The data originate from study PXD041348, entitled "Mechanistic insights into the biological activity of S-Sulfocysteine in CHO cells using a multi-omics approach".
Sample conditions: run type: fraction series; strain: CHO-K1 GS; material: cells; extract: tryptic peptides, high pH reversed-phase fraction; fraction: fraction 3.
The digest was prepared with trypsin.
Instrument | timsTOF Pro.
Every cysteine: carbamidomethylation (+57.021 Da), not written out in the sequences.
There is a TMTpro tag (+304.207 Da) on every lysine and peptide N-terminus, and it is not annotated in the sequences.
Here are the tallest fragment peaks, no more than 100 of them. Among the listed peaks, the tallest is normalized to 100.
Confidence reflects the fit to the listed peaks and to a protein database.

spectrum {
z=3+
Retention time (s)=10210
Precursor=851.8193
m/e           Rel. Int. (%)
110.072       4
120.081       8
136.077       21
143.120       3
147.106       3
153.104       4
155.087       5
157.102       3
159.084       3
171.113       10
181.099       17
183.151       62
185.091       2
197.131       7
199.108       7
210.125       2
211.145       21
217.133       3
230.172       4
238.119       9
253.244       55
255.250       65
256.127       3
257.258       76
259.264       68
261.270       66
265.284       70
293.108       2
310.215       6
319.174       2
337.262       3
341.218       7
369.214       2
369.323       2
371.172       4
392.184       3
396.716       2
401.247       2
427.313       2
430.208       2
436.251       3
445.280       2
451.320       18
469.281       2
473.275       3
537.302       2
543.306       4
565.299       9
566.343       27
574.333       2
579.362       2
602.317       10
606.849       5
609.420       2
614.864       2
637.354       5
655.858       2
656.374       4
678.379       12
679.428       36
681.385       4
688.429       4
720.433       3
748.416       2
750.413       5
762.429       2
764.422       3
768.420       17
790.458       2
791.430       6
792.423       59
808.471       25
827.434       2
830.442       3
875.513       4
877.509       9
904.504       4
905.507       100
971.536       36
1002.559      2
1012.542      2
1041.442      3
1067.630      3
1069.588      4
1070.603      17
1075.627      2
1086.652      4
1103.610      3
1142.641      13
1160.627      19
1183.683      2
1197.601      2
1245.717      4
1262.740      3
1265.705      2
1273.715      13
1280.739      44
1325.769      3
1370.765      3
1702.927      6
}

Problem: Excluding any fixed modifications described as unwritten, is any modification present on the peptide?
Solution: No modification to report.

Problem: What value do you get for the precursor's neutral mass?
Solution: That works out to 2552.436 Da: (m/z − 1.00728) × 3.

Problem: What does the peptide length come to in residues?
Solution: A total of 17 residues.

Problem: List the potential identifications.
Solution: MELNLPTGIPIVYELDK (99%)

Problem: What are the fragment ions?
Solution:
136.077  Y immonium
238.119  PTG-H2O internal
256.127  PTG internal
341.218  LNL internal
369.214  LPTG internal
392.184  VYE internal
436.251  b1
451.320  y1
473.275  PIVY internal
537.302  a2
565.299  b2
566.343  y2
602.317  PIVYE internal
678.379  b3
679.428  y3
790.458  y4-H2O
792.423  b4
808.471  y4
877.509  a5
905.507  b5
971.536  y5
1002.559  b6
1070.603  y6
1103.610  b7
1160.627  b8
1183.683  y7
1245.717  a9
1262.740  y8-H2O
1273.715  b9
1280.739  y8
1370.765  b10

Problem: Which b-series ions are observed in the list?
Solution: b1, b2, b3, b4, b5, b6, b7, b8, b9 and b10.

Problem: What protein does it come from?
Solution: Phosphoglycerate mutase (Pgam1, A0A8C2QCM0), residues 206 to 222; the same sequence is also encoded elsewhere (other genes: 1).